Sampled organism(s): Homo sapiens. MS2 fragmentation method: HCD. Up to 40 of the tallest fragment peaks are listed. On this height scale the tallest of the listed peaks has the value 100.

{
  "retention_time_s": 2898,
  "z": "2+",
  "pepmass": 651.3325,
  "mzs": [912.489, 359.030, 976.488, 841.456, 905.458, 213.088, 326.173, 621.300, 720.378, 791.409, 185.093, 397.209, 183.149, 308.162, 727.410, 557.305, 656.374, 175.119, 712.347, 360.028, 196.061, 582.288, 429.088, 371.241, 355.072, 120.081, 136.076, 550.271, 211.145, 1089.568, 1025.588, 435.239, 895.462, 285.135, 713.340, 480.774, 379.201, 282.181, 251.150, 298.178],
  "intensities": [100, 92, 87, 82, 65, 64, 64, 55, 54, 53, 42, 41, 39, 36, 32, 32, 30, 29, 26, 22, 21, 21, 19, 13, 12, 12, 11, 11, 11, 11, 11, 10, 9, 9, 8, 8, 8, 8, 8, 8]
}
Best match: DPIANAVADM[Oxidation]LR
Probability: 99%
Elemental formula: C54H92N16O19S | Monoisotopic mass: 1300.6445 Da | Explained intensity: 79% | Bond coverage: 9 of 11 | Order taken from the database: D1-P2, M10-L11
Peak labels: 175.12 -> y1; 183.15 -> PI-28 internal; 185.09 -> a2; 211.15 -> PI internal; 213.09 -> b2; 282.18 -> PIA internal; 298.18 -> a3; 308.16 -> b3-18; 326.17 -> b3; 371.24 -> y3-64; 379.20 -> b4-18; 397.21 -> b4; 435.24 -> y3; 550.27 -> y4; 557.31 -> y5-64; 582.29 -> b6; 621.30 -> y5; 656.37 -> y6-64; 720.38 -> y6; 727.41 -> y7-64; 791.41 -> y7; 841.46 -> y8-64; 905.46 -> y8; 912.49 -> y9-64; 976.49 -> y9; 1089.57 -> y10